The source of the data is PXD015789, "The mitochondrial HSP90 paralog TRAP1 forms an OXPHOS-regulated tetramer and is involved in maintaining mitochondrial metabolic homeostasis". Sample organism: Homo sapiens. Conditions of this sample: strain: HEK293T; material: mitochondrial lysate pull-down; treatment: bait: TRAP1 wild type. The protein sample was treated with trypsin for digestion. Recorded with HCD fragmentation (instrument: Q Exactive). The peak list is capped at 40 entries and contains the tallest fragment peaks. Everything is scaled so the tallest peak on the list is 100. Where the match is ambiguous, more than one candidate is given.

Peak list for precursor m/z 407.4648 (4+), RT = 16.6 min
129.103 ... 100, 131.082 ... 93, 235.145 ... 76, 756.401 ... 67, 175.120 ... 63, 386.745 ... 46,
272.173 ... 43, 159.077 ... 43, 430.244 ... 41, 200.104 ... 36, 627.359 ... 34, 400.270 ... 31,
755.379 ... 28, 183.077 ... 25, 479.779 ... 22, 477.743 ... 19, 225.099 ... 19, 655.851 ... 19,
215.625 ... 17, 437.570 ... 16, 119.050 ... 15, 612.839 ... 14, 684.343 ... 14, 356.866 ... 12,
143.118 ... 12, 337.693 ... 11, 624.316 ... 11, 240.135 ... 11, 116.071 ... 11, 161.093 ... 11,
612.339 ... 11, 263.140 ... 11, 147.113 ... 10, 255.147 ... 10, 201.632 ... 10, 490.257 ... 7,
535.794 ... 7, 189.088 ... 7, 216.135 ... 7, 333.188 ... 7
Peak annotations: 175.120 y1 +R; 201.632 y3^2+ +AR; 386.745 y6^2+ +IKE; 479.779 y8^2+ +AD; 612.339 y10^2+ +HQ; 655.851 y11^2+ +S; 437.570 y11^3+; 490.257 y13^3+ +SA; 159.077 b2 +SA; 131.082 a2; 612.839 y10^2+ M+1
ID: SASASHQADIKEARR
P(correct): 99%
Other possibilities: none
Modifications: none | Theoretical neutral mass: 1625.8234 Da | Mass error: +4.1 ppm | Share of listed intensity explained: 33% | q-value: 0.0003 | Source protein: Delta(14)-sterol reductase LBR (LBR, Q14739) | Precursor neutral mass: 1625.830 Da